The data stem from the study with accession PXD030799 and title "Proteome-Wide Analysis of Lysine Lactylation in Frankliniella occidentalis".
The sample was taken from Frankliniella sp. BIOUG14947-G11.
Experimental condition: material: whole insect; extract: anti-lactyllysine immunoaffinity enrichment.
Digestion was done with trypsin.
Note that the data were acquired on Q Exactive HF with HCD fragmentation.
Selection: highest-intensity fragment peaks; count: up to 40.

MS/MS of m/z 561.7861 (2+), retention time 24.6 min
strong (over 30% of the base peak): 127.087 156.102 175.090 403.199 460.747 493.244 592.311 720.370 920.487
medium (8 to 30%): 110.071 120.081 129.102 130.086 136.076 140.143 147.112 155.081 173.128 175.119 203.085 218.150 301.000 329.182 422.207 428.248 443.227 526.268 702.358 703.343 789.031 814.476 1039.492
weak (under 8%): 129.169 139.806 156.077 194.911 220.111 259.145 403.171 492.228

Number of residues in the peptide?
Residues: 10.

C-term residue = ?
K, lysine.

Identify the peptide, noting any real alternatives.
1) AMK[Lactyl]QVAGSMK - 0.90

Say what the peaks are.
129.102 = y1-H2O, 130.086 = y1-NH3, 147.112 = y1, 175.090 = a2, 203.085 = b2, 329.182 = int K[Lactyl]Q, 403.199 = b3, 422.207 = y4, 428.248 = int K[Lactyl]QV, 460.747 = y8(2+), 493.244 = y5, 526.268 = y9(2+), 592.311 = y6, 702.358 = y7-H2O, 703.343 = y7-NH3, 720.370 = y7, 920.487 = y8

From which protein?
ATP synthase subunit alpha (LOC113206634, A0A482JNV8, Frankliniella occidentalis), residues 423 to 432.

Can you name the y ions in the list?
y1, y4, y5, y6, y7, y8 and y9.